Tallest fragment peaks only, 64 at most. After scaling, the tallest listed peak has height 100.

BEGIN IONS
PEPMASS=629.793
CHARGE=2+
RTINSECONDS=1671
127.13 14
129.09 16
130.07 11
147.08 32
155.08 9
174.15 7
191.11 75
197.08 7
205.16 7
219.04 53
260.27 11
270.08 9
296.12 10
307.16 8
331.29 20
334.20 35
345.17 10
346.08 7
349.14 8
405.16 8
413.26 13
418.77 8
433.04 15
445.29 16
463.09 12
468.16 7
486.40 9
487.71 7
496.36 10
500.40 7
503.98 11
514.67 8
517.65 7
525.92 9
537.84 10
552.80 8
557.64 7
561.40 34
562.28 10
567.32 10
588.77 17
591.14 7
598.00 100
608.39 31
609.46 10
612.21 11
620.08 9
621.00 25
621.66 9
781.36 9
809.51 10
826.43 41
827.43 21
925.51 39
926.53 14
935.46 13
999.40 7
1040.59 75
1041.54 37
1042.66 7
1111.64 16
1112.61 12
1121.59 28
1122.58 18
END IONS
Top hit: M[Oxidation]ADVW[Dioxidation]YNAIK
Assignment confidence: 0.90
Also possible: nothing close
Chemical formula: C56H83N13O18S | Calculated mass: 1257.5700 Da | Intensity explained: 53% | Backbone bonds with an ion: 9 of 9 | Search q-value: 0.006 | Taxon: Ruminiclostridium cellulolyticum | Precursor neutral mass: 1257.571 Da | Order not fixed by the main ion series: none
Matched peaks: {"147.08": "y1", "260.27": "y2", "331.29": "y3", "445.29": "y4", "608.39": "y5", "826.43": "y6", "925.51": "y7", "1040.59": "y8", "1111.64": "y9", "219.04": "b2", "334.20": "b3", "433.04": "b4", "999.40": "b8", "129.09": "y1-H2O", "809.51": "y6-NH3", "191.11": "a2", "405.16": "a4", "621.00": "prec-H2O++", "609.46": "y5 isotope", "827.43": "y6 isotope", "926.53": "y7 isotope", "1041.54": "y8 isotope"}

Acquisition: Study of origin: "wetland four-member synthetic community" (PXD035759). A four-species synthetic wetland community (cellulolytic fermenter, sulfate reducer, hydrogenotrophic and acetoclastic methanogens) was grown on cellulose for 7 days, with or without daily sulfate addition, to study cross-feeding and the response to sulfate intrusion. Proteins were cut into peptides with trypsin. The instrument in this experiment was LTQ Orbitrap Elite; ions were fragmented by HCD. Fragment tolerance: 0.5 m/z.